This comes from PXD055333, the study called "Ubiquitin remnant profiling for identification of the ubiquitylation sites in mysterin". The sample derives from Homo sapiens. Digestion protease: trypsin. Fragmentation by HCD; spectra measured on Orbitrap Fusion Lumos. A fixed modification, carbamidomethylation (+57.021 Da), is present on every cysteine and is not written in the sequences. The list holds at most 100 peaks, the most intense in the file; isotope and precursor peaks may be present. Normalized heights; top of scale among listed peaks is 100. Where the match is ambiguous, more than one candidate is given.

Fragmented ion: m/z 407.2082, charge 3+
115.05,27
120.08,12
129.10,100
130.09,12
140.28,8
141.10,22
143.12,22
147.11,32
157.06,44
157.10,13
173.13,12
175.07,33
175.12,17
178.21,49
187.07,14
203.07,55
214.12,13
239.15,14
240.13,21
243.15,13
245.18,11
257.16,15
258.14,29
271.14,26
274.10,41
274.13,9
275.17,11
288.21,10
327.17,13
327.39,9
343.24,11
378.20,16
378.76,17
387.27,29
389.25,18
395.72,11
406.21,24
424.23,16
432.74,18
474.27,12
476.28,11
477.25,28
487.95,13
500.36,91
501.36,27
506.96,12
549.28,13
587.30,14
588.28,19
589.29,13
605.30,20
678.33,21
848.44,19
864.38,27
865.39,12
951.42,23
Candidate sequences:
1. SDAVK(gg)QAMQK 99%
PTMs: a diglycine remnant of ubiquitin on K5; Chemical formula: C49H86N16O18S; Calculated monoisotopic mass: 1218.6027 Da; Explained intensity: 33%; Bonds covered: 7 of 9; Species: Homo sapiens; Precursor neutral mass: 1218.603 Da; Residues whose order the peaks leave open: S1-D2, A7-M8
Peak labels: 129.10 y1-H2O; 203.07 b2; 274.10 b3; 175.07 a2; 147.11 y1; 258.14 y2-NH3; 477.25 y4; 605.30 y5; 588.28 y5-NH3; 424.23 y6^2+; 257.16 y2-H2O; 130.09 y1-NH3; 275.17 y2